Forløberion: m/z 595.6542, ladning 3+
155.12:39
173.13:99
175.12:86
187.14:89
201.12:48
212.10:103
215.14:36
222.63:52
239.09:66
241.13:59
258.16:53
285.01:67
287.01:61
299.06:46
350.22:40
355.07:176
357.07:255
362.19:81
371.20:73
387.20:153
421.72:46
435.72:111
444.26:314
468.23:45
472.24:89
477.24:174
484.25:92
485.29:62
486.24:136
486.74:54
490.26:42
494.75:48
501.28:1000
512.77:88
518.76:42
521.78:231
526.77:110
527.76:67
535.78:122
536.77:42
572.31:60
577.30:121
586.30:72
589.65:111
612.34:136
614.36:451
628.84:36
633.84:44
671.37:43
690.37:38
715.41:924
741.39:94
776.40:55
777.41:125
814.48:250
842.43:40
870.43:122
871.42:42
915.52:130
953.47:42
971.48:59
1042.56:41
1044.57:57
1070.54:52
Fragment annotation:
175.12: y1
444.26: y4
222.63: y4^2+
501.28: y5
614.36: y6
715.41: y7
814.48: y8
915.52: y9
1044.57: y10
258.16: b2
387.20: b3
484.25: b4
612.34: b5
741.39: b6
371.20: b6^2+
870.43: b7
435.72: b7^2+
971.48: b8
1070.54: b9
535.78: b9^2+
586.30: b10^2+
241.13: b2-17
362.19: b6-18^2+
953.47: b8-18
477.24: b8-18^2+
526.77: b9-18^2+
577.30: b10-18^2+
633.84: b11-18^2+
842.43: a7
1042.56: a9
589.65: precursor-18^3+
173.13: int TV-28
187.14: int TL-28
201.12: int TV
215.14: int TL
Proposed sequence: TREPKEETVTLGPATR
Confidence: very strong
Modifications: none; Formula: C75H129N23O27; Monoisotopic mass: 1783.9428 Da; Error: -1.2 ppm; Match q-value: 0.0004; Stretches of unproven order: T1-R2, P13-T15

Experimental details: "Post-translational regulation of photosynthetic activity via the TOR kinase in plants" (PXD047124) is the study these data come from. The biological material was derived from Nicotiana benthamiana. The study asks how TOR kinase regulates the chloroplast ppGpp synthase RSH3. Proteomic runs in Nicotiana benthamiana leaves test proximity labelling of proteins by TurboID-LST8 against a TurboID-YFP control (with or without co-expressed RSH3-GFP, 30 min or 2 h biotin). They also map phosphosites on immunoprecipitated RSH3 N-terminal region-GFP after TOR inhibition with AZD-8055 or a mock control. The sample: material: leaf; treatment: AZD-8055 (TOR inhibitor); dose: 10 µM. Enzymatic digestion was performed using trypsin. Instrument = Q Exactive; fragmentation = HCD.